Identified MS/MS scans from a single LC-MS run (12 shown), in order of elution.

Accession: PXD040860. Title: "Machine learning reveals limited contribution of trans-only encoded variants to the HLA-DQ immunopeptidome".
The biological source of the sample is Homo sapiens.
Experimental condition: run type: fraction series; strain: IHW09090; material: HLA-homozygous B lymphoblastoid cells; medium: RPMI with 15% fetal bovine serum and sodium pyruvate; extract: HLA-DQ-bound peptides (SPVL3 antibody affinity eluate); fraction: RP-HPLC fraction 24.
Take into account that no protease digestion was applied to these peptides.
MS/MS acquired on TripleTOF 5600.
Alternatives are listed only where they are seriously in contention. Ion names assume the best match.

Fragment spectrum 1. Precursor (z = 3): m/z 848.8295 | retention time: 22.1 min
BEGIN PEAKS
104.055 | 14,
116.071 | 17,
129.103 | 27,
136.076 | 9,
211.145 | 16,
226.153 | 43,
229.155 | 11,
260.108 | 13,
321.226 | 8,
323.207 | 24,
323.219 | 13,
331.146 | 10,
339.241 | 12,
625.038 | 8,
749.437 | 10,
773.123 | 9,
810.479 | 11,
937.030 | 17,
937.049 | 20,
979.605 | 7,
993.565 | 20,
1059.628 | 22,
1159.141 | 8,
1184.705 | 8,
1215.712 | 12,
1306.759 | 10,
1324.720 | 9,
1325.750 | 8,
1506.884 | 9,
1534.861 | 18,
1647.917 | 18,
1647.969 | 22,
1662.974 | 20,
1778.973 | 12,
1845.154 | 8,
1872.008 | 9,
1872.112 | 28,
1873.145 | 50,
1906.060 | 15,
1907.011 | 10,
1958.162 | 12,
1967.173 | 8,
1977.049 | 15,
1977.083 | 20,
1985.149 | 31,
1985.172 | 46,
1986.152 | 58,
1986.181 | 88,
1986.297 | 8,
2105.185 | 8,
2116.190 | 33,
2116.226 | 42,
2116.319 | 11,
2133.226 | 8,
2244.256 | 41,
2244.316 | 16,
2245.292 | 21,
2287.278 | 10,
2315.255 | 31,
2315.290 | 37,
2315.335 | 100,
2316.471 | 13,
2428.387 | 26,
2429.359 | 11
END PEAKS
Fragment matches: 116.07 y1 +P; 229.16 y2 +L; 211.15 b2 +LP; 339.24 b3 +K; 1662.97 b15; 937.05 b17 2+ +PL; 1986.18 b18 +L; 2245.29 b20 +MQ; 1324.72 y12-NH3; 1159.14 y21-NH3 2+; 321.23 b3-H2O; 104.06 M immonium
Interpretation: LPKPPKPVSKMRMATPLLMQALP
Match confidence: very likely
Also possible: n/a
Molecular formula: C116H202N30O27S3
Mass error: +5.8 ppm
Matched intensity: 19%
Organism: Homo sapiens
Order taken from the database: L1-P2, P4-T15, P16-L17, M19-Q20

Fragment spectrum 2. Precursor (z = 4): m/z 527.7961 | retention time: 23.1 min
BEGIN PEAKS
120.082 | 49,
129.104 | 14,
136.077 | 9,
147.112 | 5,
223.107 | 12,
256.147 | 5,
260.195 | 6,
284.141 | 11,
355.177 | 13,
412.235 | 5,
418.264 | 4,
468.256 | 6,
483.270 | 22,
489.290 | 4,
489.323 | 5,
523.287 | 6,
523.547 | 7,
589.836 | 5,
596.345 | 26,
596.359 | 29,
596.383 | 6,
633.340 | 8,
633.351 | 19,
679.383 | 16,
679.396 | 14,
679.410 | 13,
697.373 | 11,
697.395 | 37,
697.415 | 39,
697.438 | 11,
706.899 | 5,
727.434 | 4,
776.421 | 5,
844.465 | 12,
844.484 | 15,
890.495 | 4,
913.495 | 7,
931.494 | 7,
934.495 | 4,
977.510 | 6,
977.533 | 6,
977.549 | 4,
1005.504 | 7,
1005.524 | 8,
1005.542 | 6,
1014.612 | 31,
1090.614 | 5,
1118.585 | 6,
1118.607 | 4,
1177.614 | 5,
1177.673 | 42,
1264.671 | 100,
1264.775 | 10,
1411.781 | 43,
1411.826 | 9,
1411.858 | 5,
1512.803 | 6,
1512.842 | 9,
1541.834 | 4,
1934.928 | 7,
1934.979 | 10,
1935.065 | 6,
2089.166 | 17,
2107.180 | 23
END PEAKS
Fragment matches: 147.11 y1 +K; 260.20 y2 +L; 418.26 y4 +SA; 1014.61 y10; 1177.67 y11 +Y; 1411.78 y13 +FS; 1512.80 y14 +T; 412.24 b3 +KPW; 483.27 b4 +A; 596.36 b5 +L; 697.40 b6 +T; 844.47 b7 +F; 931.49 b8 +S; 697.37 y13-H2O 2+; 679.40 b6-H2O; 913.50 b8-H2O; 523.29 parent-H2O 4+; 523.55 parent-NH3 4+; 355.18 int(PWA); 468.26 int(PWAL); 120.08 F immonium; 136.08 Y immonium
Interpretation: KPWALTFSYGRALQASALK
Match confidence: near certain
Also possible: n/a
Molecular formula: C99H154N26O25
Mass error: -1.2 ppm
Matched intensity: 43%
Organism: Homo sapiens
Order taken from the database: K1-W3, G10-A15, S16-A17

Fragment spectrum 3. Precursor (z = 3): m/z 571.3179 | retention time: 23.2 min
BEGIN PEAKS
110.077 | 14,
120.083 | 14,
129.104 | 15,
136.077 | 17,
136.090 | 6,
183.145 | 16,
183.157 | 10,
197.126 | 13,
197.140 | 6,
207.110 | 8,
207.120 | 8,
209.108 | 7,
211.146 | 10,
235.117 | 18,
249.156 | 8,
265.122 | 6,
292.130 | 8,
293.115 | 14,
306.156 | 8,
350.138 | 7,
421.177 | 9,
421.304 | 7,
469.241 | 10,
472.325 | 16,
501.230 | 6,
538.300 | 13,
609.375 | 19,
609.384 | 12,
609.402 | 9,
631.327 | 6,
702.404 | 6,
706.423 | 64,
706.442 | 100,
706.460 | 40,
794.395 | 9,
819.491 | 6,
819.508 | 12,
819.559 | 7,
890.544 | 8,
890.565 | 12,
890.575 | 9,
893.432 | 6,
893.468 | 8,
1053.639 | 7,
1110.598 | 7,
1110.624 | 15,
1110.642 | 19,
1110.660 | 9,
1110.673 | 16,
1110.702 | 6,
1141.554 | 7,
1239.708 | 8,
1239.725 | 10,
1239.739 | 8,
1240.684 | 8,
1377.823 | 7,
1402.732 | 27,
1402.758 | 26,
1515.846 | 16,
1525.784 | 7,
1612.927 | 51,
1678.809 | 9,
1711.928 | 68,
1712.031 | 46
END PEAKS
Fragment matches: 472.33 y4; 609.38 y5 +H; 706.44 y6 +P; 819.51 y7 +L; 890.57 y8 +A; 1053.64 y9 +Y; 1110.64 y10 +G; 1239.71 y11 +E; 1402.76 y12 +Y; 1515.85 y13 +I; 538.30 y14 3+ +P; 197.13 b2 +VP; 893.43 b8; 136.09 y2-NH3 2+; 292.13 int(GYA); 306.16 int(PHA); 350.14 int(YEG); 421.18 int(EGYA); 136.08 Y immonium
Interpretation: VPIYEGYALPHAILR
Match confidence: very likely
Also possible: n/a
Molecular formula: C82H126N20O20
Mass error: -8.1 ppm
Matched intensity: 32%
Order taken from the database: A12-R15

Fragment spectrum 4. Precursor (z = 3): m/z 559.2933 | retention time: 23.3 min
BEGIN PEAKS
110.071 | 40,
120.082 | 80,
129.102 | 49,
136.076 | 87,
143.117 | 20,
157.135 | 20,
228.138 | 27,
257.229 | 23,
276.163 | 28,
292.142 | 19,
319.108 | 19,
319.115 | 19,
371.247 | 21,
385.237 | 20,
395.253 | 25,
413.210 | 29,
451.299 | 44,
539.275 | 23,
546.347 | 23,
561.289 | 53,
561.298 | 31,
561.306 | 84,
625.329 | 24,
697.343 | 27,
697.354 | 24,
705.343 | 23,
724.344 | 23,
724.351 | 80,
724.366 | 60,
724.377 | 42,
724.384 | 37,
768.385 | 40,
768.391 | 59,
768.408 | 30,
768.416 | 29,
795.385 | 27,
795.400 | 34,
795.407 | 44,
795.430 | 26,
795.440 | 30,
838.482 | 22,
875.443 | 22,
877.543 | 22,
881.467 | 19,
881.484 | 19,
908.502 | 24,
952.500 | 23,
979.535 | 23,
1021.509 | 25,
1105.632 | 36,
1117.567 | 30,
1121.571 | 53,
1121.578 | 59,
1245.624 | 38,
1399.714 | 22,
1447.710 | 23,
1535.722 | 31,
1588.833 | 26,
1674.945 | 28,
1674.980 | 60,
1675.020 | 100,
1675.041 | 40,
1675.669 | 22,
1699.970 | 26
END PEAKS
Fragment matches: 276.16 y2 +RT; 561.30 y5 +GLD; 724.37 y6 +Y; 795.40 y7 +A; 979.54 y9 +AI; 1121.58 y11 +AA; 228.14 b2 +IN; 697.35 b7; 768.39 b8 +A; 881.47 b9 +I; 952.50 b10 +A; 136.08 Y immonium
Interpretation: INEPTAAAIAYGLDRT
Match confidence: near certain
Also possible: n/a
Molecular formula: C73H118N20O25
Mass error: +0.2 ppm
Matched intensity: 21%
Organism: Homo sapiens
Order taken from the database: I1-N2, E3-T5, G12-D14, R15-T16

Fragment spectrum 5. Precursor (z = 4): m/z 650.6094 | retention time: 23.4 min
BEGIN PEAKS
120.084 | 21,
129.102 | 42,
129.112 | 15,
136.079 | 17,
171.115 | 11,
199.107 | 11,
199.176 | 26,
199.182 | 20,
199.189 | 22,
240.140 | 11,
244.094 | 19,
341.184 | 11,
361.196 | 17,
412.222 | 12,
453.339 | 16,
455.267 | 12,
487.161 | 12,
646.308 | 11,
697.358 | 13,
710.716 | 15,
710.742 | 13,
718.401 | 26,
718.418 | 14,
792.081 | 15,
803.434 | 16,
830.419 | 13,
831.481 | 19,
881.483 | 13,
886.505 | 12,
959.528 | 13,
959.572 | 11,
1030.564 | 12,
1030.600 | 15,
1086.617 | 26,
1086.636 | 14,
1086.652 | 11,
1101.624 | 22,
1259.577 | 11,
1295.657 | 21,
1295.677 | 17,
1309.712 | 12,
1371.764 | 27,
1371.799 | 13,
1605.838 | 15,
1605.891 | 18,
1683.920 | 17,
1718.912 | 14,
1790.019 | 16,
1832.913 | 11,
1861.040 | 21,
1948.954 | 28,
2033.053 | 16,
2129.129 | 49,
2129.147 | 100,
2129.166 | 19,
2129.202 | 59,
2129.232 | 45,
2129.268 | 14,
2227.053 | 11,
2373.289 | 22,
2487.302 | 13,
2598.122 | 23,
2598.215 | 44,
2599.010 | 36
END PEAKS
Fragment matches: 1086.64 y9; 1371.76 y12 +GLD; 1605.84 y14 +AY; 803.43 y14 2+; 1718.91 y15 +I; 1861.04 y17 +AA; 710.72 y20 3+ +PTA; 881.48 b9; 886.51 y16-H2O 2+; 199.18 a2
Interpretation: IINEPTAAAIAYGLDKREGEKNIL
Match confidence: very likely
Also possible: n/a
Molecular formula: C115H191N31O37
Mass error: +2.6 ppm
Matched intensity: 13%
Organism: Homo sapiens
Order taken from the database: I1-E4, P5-A7, A11-Y12, G13-D15, K16-L24

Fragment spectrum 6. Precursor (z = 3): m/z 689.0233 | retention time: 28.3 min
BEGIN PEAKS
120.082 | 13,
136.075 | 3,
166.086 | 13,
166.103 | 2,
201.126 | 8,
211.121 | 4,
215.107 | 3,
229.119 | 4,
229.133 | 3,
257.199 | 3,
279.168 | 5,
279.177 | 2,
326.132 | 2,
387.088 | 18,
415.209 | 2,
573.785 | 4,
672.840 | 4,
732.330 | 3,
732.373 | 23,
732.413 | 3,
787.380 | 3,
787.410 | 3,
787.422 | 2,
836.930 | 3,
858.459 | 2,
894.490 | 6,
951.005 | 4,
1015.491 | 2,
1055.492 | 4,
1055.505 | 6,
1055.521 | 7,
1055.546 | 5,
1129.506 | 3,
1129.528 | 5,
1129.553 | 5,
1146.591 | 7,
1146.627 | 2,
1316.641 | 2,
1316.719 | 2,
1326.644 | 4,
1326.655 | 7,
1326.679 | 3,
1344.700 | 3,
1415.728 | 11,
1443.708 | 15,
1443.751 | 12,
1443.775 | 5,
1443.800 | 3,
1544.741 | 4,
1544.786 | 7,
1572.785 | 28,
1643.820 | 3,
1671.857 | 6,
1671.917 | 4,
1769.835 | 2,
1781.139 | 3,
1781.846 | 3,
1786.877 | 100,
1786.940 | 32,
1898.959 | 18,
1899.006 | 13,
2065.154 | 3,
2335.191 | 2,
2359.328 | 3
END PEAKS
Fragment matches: 166.09 y1 +F; 279.17 y2 +L; 732.37 b6; 573.79 b10 2+; 672.84 b12 2+ +PT; 1443.75 b13 +V; 1572.79 b14 +E; 1671.86 b15 +V; 1786.88 b16 +D; 1316.64 y12-NH3; 211.12 b2-NH3; 1015.49 b9-NH3; 1129.53 b10-NH3; 1326.66 b12-H2O; 1769.84 b16-NH3; 1544.79 a14; 201.13 int(TV); 229.12 int(VE); 415.21 int(SRGN); 120.08 F immonium
Interpretation: AREIFDSRGNPTVEVDLF
Match confidence: very likely
Also possible: n/a
Molecular formula: C91H141N25O30
Mass error: +9.9 ppm
Matched intensity: 51%
Organism: Homo sapiens
Order taken from the database: A1-D6, S7-N10, P11-T12

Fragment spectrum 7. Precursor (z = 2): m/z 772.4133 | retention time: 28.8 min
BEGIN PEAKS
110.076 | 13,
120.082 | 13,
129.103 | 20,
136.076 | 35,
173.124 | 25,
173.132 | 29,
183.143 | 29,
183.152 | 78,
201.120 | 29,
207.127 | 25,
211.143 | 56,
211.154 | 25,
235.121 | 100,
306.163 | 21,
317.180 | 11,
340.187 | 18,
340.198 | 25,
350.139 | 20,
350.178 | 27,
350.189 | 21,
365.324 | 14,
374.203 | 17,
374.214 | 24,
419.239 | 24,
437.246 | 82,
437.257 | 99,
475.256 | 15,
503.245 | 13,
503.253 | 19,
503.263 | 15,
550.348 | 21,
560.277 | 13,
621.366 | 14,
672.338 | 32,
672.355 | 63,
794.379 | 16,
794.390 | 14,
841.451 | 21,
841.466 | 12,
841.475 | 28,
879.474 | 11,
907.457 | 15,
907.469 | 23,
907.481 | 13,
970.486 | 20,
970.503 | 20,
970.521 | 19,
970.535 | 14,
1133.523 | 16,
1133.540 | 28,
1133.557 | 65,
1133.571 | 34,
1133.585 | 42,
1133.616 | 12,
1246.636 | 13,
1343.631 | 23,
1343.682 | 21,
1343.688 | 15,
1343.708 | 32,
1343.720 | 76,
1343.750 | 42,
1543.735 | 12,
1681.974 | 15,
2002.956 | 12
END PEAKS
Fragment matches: 340.20 y3 +HAI; 437.25 y4 +P; 621.37 y6 +AL; 841.45 y8 +GY; 970.50 y9 +E; 1133.56 y10 +Y; 1246.64 y11 +I; 1343.71 y12 +P; 672.36 y12 2+; 201.12 b2 +TV; 419.24 y4-H2O; 173.12 a2; 374.20 int(PIY); 503.25 int(PIYE); 136.08 Y immonium
Interpretation: TVPIYEGYALPHAI
Match confidence: near certain
Also possible: n/a
Molecular formula: C74H110N16O20
Mass error: +2.5 ppm
Matched intensity: 27%
Order taken from the database: T1-V2, G7-Y8, A9-L10, H12-I14

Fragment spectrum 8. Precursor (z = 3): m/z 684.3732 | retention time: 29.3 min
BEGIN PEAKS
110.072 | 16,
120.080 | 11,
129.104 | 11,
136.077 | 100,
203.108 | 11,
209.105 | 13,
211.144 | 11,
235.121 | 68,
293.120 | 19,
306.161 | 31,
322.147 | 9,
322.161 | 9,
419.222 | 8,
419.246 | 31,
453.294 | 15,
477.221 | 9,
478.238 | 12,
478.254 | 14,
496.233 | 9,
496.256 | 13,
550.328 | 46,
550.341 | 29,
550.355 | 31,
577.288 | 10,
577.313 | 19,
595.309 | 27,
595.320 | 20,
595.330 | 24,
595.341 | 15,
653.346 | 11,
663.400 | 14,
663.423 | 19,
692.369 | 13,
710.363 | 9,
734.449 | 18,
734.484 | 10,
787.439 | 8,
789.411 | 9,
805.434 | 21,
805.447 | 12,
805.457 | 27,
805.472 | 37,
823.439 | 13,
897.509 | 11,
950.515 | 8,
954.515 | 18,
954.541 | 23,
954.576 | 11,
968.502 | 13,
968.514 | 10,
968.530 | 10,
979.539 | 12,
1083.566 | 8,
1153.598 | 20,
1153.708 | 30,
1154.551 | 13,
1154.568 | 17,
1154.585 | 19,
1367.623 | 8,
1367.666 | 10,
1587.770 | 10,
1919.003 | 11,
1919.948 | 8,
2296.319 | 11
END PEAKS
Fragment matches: 550.34 y5; 663.42 y6 +L; 734.45 y7 +A; 897.51 y8 +Y; 954.54 y9 +G; 1083.57 y10 +E; 496.26 b5; 595.32 b6 +V; 692.37 b7 +P; 805.46 b8 +I; 968.51 b9 +Y; 1154.59 b11 +EG; 478.24 b5-H2O; 577.31 b6-H2O; 787.44 b8-H2O; 950.52 b9-H2O; 129.10 a2; 110.07 H immonium; 136.08 Y immonium
Interpretation: GVTHTVPIYEGYALPHAIL
Match confidence: near certain
Also possible: n/a
Molecular formula: C97H147N23O26
Mass error: +4.4 ppm
Matched intensity: 34%
Order taken from the database: G1-T5, P15-L19

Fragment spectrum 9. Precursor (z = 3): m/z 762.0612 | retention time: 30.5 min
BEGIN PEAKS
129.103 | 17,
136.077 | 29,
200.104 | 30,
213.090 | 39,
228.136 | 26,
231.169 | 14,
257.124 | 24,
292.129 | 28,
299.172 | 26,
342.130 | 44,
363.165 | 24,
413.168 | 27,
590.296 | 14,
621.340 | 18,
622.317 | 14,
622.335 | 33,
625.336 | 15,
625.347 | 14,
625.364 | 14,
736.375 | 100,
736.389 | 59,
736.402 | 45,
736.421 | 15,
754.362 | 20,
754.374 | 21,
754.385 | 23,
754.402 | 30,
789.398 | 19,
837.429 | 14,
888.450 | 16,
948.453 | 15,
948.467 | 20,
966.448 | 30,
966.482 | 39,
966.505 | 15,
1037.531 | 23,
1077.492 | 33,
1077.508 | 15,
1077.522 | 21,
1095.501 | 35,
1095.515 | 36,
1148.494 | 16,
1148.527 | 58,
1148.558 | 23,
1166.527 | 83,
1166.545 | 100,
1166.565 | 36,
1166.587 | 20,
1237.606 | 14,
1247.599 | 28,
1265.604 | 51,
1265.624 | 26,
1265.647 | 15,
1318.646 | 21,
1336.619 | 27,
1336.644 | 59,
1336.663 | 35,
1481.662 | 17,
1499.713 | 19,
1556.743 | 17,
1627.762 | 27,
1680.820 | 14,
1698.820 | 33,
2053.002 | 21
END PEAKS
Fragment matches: 231.17 y2 +VL; 754.39 b7; 966.45 b9 +PD; 1095.50 b10 +E; 1166.55 b11 +A; 1265.60 b12 +V; 1336.64 b13 +A; 1499.71 b14 +Y; 1556.74 b15 +G; 1627.76 b16 +A; 1698.82 b17 +A; 622.34 b6-H2O; 736.38 b7-H2O; 948.45 b9-H2O; 1077.49 b10-H2O; 1148.53 b11-H2O; 1247.60 b12-H2O; 1318.65 b13-H2O; 1680.82 b17-H2O; 1237.61 a12; 200.10 int(GAA); 257.12 int(QAG); 292.13 int(AYG); 299.17 int(AVQ); 342.13 int(PDE); 363.17 int(AYGA); 413.17 int(PDEA); 625.34 int(PSRGIN); 136.08 Y immonium
Interpretation: EPSRGINPDEAVAYGAAVQAGVL
Match confidence: near certain
Also possible: n/a
Molecular formula: C99H158N28O34
Mass error: +5.4 ppm
Matched intensity: 52%
Organism: Homo sapiens
Order taken from the database: E1-N7, P8-D9, V18-G21, V22-L23

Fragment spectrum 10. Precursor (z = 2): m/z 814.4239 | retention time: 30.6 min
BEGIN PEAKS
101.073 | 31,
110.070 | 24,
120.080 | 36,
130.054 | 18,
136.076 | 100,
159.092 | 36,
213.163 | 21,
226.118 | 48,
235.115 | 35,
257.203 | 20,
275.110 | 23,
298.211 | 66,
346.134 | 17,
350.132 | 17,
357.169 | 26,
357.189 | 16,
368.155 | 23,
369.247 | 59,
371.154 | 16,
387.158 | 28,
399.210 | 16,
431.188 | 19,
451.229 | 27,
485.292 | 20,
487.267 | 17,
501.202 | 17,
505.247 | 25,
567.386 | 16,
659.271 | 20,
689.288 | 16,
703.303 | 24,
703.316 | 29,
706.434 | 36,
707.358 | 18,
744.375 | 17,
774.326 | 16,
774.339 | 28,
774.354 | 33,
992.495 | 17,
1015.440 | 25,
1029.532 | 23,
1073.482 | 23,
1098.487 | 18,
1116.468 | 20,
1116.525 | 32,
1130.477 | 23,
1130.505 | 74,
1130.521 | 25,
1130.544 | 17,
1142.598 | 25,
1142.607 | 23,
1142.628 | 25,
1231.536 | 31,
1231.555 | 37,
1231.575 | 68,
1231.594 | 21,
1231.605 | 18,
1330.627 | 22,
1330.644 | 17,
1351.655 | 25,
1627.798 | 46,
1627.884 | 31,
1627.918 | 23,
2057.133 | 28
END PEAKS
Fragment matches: 368.16 y3 +DHP; 703.30 y6 +STF; 774.34 y7 +A; 1073.48 y10 +GEI; 1130.51 y11 +G; 1231.56 y12 +T; 1330.63 y13 +V; 298.21 b3 +LAL; 110.07 H immonium; 120.08 F immonium
Interpretation: LALVTGGEIASTFDHP
Match confidence: very likely
Also possible: n/a
Molecular formula: C73H114N18O24
Mass error: +4.9 ppm
Matched intensity: 20%
Organism: Homo sapiens
Order taken from the database: L1-L3, G7-I9, S11-F13, D14-P16

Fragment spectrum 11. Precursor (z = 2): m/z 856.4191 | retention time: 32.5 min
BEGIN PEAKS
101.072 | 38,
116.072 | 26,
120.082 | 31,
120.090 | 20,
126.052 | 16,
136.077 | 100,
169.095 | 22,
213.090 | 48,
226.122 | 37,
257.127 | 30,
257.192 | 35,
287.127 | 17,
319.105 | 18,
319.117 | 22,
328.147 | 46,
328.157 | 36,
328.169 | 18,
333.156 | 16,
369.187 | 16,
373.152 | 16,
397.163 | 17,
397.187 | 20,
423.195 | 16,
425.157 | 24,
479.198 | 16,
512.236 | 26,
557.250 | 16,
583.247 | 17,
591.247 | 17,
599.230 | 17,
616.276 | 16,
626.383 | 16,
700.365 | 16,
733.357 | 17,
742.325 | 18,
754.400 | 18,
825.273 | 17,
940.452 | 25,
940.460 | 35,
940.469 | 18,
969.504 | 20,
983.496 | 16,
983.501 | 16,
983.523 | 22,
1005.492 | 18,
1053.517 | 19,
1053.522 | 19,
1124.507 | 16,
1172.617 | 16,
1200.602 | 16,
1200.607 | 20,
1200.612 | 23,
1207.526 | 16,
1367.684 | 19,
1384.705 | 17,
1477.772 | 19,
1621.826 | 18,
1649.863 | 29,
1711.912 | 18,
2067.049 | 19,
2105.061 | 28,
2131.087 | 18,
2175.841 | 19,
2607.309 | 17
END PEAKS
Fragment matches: 116.07 y1 +P; 328.15 y3 +PD; 512.24 y5 +PS; 754.40 b6; 940.45 b8 +GE; 1053.52 b9 +L; 1200.61 b10 +F; 1384.71 b12 +PS; 213.09 y2-H2O; 1367.68 b12-NH3; 1172.62 a10; 101.07 Q immonium; 120.08 F immonium
Interpretation: FLLDHQGELFPSPDP
Match confidence: very likely
Also possible: n/a
Molecular formula: C80H114N18O24
Mass error: -1.0 ppm
Matched intensity: 24%
Organism: Homo sapiens
Order taken from the database: F1-Q6, G7-E8, P11-S12, P13-D14

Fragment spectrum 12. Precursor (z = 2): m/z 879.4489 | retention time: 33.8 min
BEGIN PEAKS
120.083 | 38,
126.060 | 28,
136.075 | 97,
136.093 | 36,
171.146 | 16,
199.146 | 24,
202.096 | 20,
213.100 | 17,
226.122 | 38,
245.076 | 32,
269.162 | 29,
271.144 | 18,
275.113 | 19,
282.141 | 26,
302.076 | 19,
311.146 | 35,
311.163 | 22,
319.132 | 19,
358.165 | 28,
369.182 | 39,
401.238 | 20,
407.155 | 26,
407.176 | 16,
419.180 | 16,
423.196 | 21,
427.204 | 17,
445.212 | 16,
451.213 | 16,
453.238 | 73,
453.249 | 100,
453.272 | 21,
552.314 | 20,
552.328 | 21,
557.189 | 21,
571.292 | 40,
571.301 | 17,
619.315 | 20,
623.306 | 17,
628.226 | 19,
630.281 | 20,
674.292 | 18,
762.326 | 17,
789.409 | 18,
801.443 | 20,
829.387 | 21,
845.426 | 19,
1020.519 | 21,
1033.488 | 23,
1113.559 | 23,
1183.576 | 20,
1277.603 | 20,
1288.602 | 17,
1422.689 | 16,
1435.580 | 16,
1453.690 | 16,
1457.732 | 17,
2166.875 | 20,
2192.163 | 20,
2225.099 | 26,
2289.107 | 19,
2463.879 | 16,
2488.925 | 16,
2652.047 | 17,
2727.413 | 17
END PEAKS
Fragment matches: 269.16 y2 +IH; 453.25 y4 +PS; 552.31 y5 +V; 199.15 b2 +VV; 619.32 b6; 1020.52 b10; 120.08 F immonium
Interpretation: VVFDTGSSNLWVPSIH
Match confidence: very likely
Also possible: n/a
Molecular formula: C81H120N20O24
Mass error: +2.7 ppm
Matched intensity: 16%
Organism: Homo sapiens
Order taken from the database: F3-G6, S7-L10, P13-S14, I15-H16